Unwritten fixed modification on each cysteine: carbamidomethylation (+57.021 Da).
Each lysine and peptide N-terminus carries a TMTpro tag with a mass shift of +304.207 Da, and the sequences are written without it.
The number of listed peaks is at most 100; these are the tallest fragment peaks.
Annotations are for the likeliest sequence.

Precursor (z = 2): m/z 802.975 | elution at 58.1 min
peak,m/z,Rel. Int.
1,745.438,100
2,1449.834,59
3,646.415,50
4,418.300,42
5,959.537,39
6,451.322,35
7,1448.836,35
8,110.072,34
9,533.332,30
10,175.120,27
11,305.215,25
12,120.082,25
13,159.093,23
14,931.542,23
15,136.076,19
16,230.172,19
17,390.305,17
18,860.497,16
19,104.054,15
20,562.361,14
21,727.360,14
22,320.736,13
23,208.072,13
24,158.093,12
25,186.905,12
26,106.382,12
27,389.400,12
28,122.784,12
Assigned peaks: {"158.093": "y1-NH3", "159.093": "Imm-W", "175.120": "y1", "305.215": "intact tag", "390.305": "a1", "418.300": "b1", "646.415": "b3", "745.438": "y6", "860.497": "b5", "931.542": "b6", "959.537": "y8"}
Match: IIDVDALWLSR (confidence 0.98)
Modifications: only the fixed ones
Molecular formula: C68[13C]7H122N16[15N]2O20
Calculated mass: 1603.9258 Da
Explained intensity: 50%
Bond coverage: 5 of 10
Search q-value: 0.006
Neutral mass: 1603.935 Da
Stretches of unproven order: I2-D3, V4-D5, L7-S10

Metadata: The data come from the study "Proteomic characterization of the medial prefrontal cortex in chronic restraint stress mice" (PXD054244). The biological source of the sample is Mus musculus. Recorded for this sample: material: medial prefrontal cortex. Proteins were cut into peptides with trypsin. For these measurements the instrument was Orbitrap Fusion Lumos.